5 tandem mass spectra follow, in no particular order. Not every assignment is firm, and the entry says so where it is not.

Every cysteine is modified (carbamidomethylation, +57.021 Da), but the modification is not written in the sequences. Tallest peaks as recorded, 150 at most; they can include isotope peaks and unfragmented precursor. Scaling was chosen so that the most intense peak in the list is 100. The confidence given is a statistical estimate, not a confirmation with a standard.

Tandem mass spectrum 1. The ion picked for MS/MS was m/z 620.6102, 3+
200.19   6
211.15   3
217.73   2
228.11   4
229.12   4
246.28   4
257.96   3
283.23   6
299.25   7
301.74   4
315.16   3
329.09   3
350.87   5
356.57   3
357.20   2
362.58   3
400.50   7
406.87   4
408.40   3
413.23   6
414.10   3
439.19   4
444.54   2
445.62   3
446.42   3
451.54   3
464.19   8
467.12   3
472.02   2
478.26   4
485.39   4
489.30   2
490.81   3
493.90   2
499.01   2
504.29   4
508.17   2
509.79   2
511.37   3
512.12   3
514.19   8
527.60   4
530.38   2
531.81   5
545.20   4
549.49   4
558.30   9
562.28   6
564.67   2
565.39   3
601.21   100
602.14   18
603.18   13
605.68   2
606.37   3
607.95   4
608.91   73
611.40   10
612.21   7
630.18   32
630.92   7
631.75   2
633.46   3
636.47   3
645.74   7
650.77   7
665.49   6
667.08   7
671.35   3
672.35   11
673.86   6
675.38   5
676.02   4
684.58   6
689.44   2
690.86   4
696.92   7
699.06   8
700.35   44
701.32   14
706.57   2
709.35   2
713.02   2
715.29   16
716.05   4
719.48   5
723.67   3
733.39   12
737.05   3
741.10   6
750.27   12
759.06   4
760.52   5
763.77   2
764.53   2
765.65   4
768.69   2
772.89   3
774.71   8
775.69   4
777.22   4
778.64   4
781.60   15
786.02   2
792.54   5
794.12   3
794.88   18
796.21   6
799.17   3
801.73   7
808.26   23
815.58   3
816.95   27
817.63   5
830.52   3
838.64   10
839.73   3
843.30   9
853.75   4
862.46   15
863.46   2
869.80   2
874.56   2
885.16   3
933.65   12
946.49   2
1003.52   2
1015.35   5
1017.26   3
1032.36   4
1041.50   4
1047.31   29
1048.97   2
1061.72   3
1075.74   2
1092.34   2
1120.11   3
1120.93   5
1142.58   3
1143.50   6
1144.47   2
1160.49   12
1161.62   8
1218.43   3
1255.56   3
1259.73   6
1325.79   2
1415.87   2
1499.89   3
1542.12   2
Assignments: {"299.25": "b3", "315.16": "y3-H3PO4", "413.23": "y3", "464.19": "y8++", "514.19": "y4", "601.21": "y5", "602.14": "y5 isotope", "630.18": "b12++", "672.35": "y12++", "700.35": "y6", "701.32": "y6 isotope", "715.29": "b14-H2O++ or y7-H3PO4", "781.60": "y14++", "816.95": "y15++", "843.30": "b16++", "1047.31": "b10", "1160.49": "b11", "1161.62": "b11 isotope"}
Interpretation: NLAFADADDNLVSTS[+79.9663]AR (confidence 95%)
Elemental formula: C74H119N22O32P; Order not shown by the fragments: N1-L2, F4-A5, D6-D9, S15-A16

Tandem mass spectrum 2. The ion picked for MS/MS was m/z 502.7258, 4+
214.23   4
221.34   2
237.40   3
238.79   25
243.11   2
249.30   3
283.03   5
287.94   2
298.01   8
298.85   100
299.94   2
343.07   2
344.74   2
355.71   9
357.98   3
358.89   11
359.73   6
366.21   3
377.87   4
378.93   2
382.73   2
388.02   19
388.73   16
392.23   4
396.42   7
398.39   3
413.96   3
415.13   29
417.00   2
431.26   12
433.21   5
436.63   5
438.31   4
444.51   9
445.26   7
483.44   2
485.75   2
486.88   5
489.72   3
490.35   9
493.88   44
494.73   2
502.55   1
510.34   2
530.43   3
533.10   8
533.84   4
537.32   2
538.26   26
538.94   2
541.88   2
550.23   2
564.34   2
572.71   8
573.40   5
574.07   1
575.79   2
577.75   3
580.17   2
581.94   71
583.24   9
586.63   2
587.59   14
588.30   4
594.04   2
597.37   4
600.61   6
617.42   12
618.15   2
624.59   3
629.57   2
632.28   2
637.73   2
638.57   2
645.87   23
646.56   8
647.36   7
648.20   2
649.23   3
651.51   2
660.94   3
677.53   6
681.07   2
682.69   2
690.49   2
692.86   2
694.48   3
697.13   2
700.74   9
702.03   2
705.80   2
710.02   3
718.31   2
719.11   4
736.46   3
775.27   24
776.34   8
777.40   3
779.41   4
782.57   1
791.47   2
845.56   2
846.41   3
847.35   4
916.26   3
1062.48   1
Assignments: {"298.85": "y6-H3PO4++", "355.71": "y11-H3PO4+++", "415.13": "b11-H2O++ or b11-NH3++", "431.26": "y13+++", "493.88": "b13-H2O++", "538.26": "y10++", "581.94": "y11++", "587.59": "y20+++", "617.42": "y12++", "645.87": "y13++", "700.74": "y15-H2O++", "718.31": "b9", "775.27": "b10", "776.34": "b10 isotope", "846.41": "b11"}
Interpretation: TM[+15.9949]GGVGAGAGASAGRPGSAHS[+79.9663]R (confidence 75%) or TM[+15.9949]GGVGAGAGASAGRPGS[+79.9663]AHSR (confidence 20%)
These differ only in where the modification sits.

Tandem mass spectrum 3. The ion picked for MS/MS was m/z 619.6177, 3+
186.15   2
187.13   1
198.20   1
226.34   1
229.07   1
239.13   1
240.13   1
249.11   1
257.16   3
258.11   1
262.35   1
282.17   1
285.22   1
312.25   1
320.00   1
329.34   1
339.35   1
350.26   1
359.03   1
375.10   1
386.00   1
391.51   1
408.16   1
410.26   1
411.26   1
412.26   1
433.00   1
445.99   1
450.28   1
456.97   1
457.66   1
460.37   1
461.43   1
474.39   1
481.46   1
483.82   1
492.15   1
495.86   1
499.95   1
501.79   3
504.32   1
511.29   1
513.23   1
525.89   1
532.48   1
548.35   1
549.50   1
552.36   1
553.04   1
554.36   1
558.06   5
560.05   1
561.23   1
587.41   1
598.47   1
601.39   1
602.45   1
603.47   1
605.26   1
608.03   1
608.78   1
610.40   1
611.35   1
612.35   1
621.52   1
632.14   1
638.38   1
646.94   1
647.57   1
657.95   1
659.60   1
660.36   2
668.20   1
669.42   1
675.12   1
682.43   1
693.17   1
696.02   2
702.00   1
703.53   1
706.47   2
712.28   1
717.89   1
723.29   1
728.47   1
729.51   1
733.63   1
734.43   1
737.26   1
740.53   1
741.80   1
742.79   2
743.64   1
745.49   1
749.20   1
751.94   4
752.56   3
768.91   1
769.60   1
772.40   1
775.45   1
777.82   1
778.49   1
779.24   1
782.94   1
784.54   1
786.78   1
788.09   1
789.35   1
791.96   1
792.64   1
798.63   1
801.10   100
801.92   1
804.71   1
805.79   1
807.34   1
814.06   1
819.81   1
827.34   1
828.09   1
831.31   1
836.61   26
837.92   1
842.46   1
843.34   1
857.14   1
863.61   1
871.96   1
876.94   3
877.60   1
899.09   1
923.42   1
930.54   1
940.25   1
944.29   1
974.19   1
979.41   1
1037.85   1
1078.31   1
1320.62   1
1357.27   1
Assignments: {"501.79": "y14-H3PO4+++", "660.36": "y11++", "751.94": "y14-H3PO4++", "801.10": "y14++", "836.61": "y15++"}
Interpretation: NAAPIAGM[+15.9949]HFYGSS[+79.9663]LPK (confidence 40%) or NAAPIAGM[+15.9949]HFYGS[+79.9663]SLPK (confidence 35%) or NAAPIAGM[+15.9949]HFY[+79.9663]GSSLPK (confidence 15%)
These differ only in where the modification sits.

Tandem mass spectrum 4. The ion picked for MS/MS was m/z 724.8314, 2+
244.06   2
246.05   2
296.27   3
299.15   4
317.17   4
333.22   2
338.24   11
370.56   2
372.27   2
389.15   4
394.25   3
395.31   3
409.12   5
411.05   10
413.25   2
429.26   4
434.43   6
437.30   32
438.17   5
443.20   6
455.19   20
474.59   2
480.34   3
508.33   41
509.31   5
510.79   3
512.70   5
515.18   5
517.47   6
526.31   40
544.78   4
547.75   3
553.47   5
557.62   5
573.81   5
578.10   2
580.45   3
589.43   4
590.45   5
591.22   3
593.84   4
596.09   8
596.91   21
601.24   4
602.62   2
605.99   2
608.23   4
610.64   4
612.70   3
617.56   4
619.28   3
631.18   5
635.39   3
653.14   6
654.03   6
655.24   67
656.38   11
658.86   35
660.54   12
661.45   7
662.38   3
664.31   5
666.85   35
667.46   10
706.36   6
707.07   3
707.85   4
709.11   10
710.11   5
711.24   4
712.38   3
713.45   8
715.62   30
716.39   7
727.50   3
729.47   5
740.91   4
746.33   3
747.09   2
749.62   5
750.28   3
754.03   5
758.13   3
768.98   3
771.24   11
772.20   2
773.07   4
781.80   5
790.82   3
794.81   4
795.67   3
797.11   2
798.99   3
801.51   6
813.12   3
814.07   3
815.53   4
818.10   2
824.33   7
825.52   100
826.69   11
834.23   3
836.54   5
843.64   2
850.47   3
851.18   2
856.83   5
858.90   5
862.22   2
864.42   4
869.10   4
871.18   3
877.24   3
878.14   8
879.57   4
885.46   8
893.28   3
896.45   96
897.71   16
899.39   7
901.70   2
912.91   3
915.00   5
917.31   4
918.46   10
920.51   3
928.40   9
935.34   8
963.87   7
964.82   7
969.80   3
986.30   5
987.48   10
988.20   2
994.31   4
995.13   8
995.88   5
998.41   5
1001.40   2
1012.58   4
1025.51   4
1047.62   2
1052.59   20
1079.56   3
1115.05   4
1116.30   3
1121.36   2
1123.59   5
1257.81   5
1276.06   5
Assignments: {"246.05": "y2", "299.15": "b4-H3PO4", "333.22": "y3", "455.19": "b6-H3PO4", "526.31": "b7-H3PO4", "596.91": "y12-H3PO4++", "715.62": "p-H2O++", "771.24": "b8", "772.20": "b8 isotope", "825.52": "y7", "826.69": "y7 isotope", "896.45": "y8", "987.48": "a10", "1052.59": "y10", "1123.59": "y11"}
Interpretation: GTS[+79.9663]AGVAFPFTSAR (confidence 90%) or GT[+79.9663]SAGVAFPFTSAR (confidence 10%)
These differ only in where the modification sits.
Elemental formula: C61H94N17O22P; Order not shown by the fragments: G1-S3, G5-V6, P9-T11, A13-R14

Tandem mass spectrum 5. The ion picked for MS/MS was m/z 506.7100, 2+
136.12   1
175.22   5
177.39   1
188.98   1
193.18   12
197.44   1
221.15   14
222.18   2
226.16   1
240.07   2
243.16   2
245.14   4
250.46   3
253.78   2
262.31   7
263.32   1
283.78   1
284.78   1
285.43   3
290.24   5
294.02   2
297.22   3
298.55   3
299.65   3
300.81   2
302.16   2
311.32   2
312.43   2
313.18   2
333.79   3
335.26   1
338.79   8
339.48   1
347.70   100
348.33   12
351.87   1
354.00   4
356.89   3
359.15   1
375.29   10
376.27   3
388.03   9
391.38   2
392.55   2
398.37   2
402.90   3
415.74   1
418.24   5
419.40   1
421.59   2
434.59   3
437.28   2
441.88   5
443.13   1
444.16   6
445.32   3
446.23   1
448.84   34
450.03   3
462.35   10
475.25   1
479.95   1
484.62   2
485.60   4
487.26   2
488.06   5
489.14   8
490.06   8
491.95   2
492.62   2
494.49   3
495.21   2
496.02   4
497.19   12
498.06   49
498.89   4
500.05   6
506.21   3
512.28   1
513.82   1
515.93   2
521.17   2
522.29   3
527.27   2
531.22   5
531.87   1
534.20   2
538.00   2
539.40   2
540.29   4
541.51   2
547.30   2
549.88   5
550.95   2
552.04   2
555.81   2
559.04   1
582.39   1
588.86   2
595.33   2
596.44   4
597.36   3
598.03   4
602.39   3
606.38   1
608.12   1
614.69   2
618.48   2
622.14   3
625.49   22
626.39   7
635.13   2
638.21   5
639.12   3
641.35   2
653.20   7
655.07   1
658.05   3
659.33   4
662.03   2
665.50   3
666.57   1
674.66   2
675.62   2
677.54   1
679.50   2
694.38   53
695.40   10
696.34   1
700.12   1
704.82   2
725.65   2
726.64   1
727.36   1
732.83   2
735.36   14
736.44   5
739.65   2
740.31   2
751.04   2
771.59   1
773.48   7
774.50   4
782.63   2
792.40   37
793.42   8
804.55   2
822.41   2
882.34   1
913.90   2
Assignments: {"175.22": "y1", "193.18": "a2", "221.15": "b2", "262.31": "y2", "290.24": "b3-H3PO4", "347.70": "y6-H3PO4++", "375.29": "y3", "376.27": "y3 isotope", "388.03": "b3 or y6-H2O++", "462.35": "y4", "498.06": "p-H2O++", "540.29": "b5-H3PO4", "625.49": "y5", "626.39": "y5 isotope", "638.21": "b5", "639.12": "b5 isotope", "694.38": "y6-H3PO4", "695.40": "y6-H3PO4 isotope", "740.31": "b7-H3PO4", "792.40": "y6", "793.42": "y6 isotope"}
Interpretation: GYS[+79.9663]YSLSR (confidence 99%)
Elemental formula: C41H62N11O17P; Order not shown by the fragments: G1-Y2

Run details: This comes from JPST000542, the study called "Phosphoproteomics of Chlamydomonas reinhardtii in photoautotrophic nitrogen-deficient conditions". The study asks which phosphorylation events depend on the kinase TAR1 in Chlamydomonas reinhardtii under photoautotrophic nitrogen-deficient conditions with air containing 5% CO2. Wild type, the tar1-1 mutant and a third line (C1, probably a complemented line) were sampled at 0, 0.5 and 6 h, with four replicates each, for phosphoproteomics. Phosphopeptide-enriched digests of Chlamydomonas cells analysed by LC-MS/MS on an LTQ Orbitrap. Digestion of the proteins employed trypsin. Spectra from LTQ Orbitrap. Fragment masses are of low resolution, good to about 0.5 m/z.